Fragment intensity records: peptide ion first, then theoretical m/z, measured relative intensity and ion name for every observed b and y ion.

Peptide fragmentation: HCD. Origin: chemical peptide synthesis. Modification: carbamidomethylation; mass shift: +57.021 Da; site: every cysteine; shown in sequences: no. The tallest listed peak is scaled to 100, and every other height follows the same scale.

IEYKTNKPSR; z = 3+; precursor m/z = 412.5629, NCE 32
175.1190/100 (y1)
243.1339/21 (b2)
262.1510/8 (y2)
359.2037/98 (y3)
415.7458/25 (y7++)
487.2987/40 (y4)
497.2774/29 (y8++)
531.2849/10 (b9++)
561.7988/21 (y9++)
601.3416/42 (y5)
702.3893/94 (y6)
830.4843/19 (y7)

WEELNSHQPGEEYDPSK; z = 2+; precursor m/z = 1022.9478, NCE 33
147.1128/11 (y1)
234.1448/18 (y2)
316.1292/13 (b2)
331.1976/100 (y3)
445.1718/13 (b3)
446.2245/5 (y4)
609.2878/11 (y5)
738.3304/5 (y6)
865.3868/9 (y15++)
896.3897/14 (b7)
1021.4473/65 (y9)
1024.4482/38 (b8)
1149.5059/4 (y10)
1286.5648/4 (y11)
1714.6980/3 (b14)

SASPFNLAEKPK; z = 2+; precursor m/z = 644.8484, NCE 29
147.1128/1 (y1)
159.0764/21 (b2)
244.1656/19 (y2)
246.1084/13 (b3)
372.2605/10 (y3)
473.7715/4 (y8++)
501.3031/5 (y4)
522.2979/100 (y9++)
565.8138/67 (y10++)
572.3402/18 (y5)
601.3324/4 (y11++)
685.4243/10 (y6)
717.3566/2 (b7)
799.4672/20 (y7)
917.4363/2 (b9)
946.5356/14 (y8)
1043.5884/37 (y9)
1130.6205/9 (y10)

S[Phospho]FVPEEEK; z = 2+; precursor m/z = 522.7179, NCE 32
147.1128/4 (y1)
276.1554/5 (y2)
315.0740/6 (b2)
365.6845/3 (y6++)
405.1980/7 (y3)
414.1425/6 (b3)
534.2406/4 (y4)
631.2933/100 (y5)
730.3618/13 (y6)
877.4302/2 (y7)

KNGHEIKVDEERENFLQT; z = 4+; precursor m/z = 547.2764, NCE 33
120.0655/95 (y1)
219.1164/1 (b4++)
243.1452/3 (b2)
248.1241/11 (y2)
283.6377/6 (b5++)
340.1797/3 (b6++)
404.2272/11 (b7++)
437.2256/10 (b4)
453.7614/11 (b8++)
479.2478/2 (b12+++)
511.2749/8 (b9++)
522.2620/5 (b13+++)
540.9458/2 (y13+++)
560.2763/100 (b14+++)
566.2681/14 (b5)
575.7962/2 (b10++)
609.2991/68 (b15+++)
646.9938/12 (b16+++)
679.3522/10 (b6)
689.6800/3 (b17+++)
782.8893/1 (b13++)
807.4471/3 (b7)
839.9108/44 (b14++)
913.4450/44 (b15++)
969.9871/11 (b16++)

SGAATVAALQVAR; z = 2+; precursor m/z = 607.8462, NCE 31
145.0608/13 (b2)
175.1190/21 (y1)
216.0979/46 (b3)
246.1561/7 (y2)
287.1350/16 (b4)
345.2245/6 (y3)
388.1827/11 (b5)
473.2831/15 (y4)
487.2511/4 (b6)
586.3671/14 (y5)
629.3253/2 (b8)
657.4042/42 (y6)
728.4413/100 (y7)
742.4094/2 (b9)
827.5098/43 (y8)
928.5574/35 (y9)
999.5945/9 (y10)

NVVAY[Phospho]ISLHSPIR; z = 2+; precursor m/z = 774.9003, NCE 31
175.1190/14 (y1)
214.1186/92 (b2)
313.1870/44 (b3)
384.2242/14 (b4)
385.2558/19 (y3)
461.7771/2 (y8++)
472.2878/36 (y4)
583.2919/9 (y9++)
609.3467/35 (y5)
618.8105/42 (y10++)
627.2538/12 (b5)
668.3447/100 (y11++)
717.8789/8 (y12++)
722.4308/14 (y6)
740.3379/5 (b6)
809.4628/51 (y7)
827.3699/2 (b7)
922.5469/40 (y8)
1077.5128/6 (b9)
1164.5449/1 (b10)
1165.5765/43 (y9)
1236.6136/97 (y10)
1335.6820/51 (y11)

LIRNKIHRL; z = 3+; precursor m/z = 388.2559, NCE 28
213.1346/13 (y3++)
227.1754/2 (b2)
269.6766/9 (y4++)
288.2030/6 (y2)
313.2108/5 (b5++)
333.7241/1 (y5++)
369.7529/21 (b6++)
383.2765/3 (b3)
390.7456/1 (y6++)
425.2619/100 (y3)
438.2823/4 (b7++)
468.7961/38 (y7++)
497.3195/6 (b4)
525.3382/75 (y8++)
538.3460/22 (y4)
625.4144/43 (b5)
738.4985/2 (b6)
780.4839/2 (y6)

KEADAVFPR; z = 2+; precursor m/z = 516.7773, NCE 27
175.1190/3 (y1)
258.1448/7 (b2)
272.1717/9 (y2)
329.1819/7 (b3)
419.2401/14 (y3)
444.2089/14 (b4)
515.2460/4 (b5)
518.3085/16 (y4)
589.3456/40 (y5)
614.3144/6 (b6)
704.3726/23 (y6)
761.3828/7 (b7)
775.4097/95 (y7)
904.4523/100 (y8)

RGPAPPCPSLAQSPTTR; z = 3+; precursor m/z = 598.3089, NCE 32
175.1190/5 (y1)
237.6372/5 (y4++)
240.1399/63 (b5++)
276.1666/2 (y2)
281.1532/1 (y5++)
288.6663/18 (b6++)
345.1825/2 (y6++)
368.6816/20 (b7++)
377.2143/2 (y3)
382.2197/100 (b4)
417.2080/4 (b8++)
460.7240/9 (b9++)
474.2671/29 (y4)
479.2725/14 (b5)
517.2660/7 (b10++)
529.2855/24 (y10++)
552.7845/11 (b11++)
561.2991/46 (y5)
576.3253/1 (b6)
616.8138/2 (b12++)
660.3299/2 (b13++)
689.3577/50 (y6)
706.3536/6 (y13++)
736.3559/76 (b7)
760.3948/68 (y7)
873.4789/24 (y8)
920.4407/15 (b9)
960.5109/13 (y9)
1033.5248/6 (b10)
1057.5636/59 (y10)
1104.5619/6 (b11)
1217.5942/2 (y11)
1314.6471/2 (y12)

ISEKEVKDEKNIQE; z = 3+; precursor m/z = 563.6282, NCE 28
148.0604/44 (y1)
201.1234/20 (b2)
276.1190/15 (y2)
389.2031/2 (y3)
407.7371/5 (b7++)
458.2609/5 (b4)
465.2505/12 (b8++)
502.2564/3 (y8++)
529.7719/3 (b9++)
551.7906/20 (y9++)
587.3035/17 (b5)
593.8193/5 (b10++)
616.3119/5 (y10++)
631.3409/5 (y5)
650.8408/14 (b11++)
680.3594/14 (y11++)
686.3719/10 (b6)
707.3828/34 (b12++)
744.8807/32 (y12++)
760.3835/7 (y6)
771.4121/39 (b13++)
788.3967/100 (y13++)
814.4669/2 (b7)
875.4105/12 (y7)
1003.5055/2 (y8)

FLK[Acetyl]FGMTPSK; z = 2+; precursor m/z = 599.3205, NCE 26
147.1128/4 (y1)
234.1448/3 (y2)
261.1598/23 (b2)
318.1812/3 (b5++)
331.1976/36 (y3)
431.2653/68 (b3)
432.2453/13 (y4)
469.2442/50 (y8++)
525.7863/20 (y9++)
563.2858/5 (y5)
578.3337/6 (b4)
620.3073/47 (y6)
635.3552/2 (b5)
766.3956/3 (b6)
767.3756/100 (y7)
867.4433/5 (b7)
937.4811/85 (y8)
1050.5652/6 (y9)
1051.5281/2 (b9)